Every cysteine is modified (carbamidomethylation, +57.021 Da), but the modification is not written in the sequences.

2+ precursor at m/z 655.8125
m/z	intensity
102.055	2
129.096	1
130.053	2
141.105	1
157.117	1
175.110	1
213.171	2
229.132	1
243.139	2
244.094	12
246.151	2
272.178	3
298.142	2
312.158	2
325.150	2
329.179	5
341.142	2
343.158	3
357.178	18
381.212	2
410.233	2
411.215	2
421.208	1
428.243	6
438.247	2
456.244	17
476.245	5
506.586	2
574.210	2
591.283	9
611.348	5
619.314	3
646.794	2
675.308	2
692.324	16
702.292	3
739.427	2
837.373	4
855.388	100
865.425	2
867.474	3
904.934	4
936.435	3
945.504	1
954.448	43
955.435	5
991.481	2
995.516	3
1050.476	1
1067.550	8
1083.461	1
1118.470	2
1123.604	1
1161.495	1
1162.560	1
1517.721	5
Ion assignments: y2 246.151; y4 476.245; y5 591.283; y6 692.324; y7 855.388; y8 954.448; y9 1067.550; b3 244.094; b4 357.178; b5 456.244; b6 619.314; b9 936.435; y2-NH3 229.132; y6-NH3 675.308; y7-H2O 837.373; b5-H2O 438.247; b11-H2O 1118.470; a4 329.179; p-H2O^2 646.794; internal EL 243.139; Imm-E 102.055
Assignment: GGELVYTDTEAR
Reliability: confident, 99%
Modified residues: none | Error: -3.5 ppm | Bonds covered: 8 of 11 | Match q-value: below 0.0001

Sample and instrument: Proteolysis was carried out with trypsin.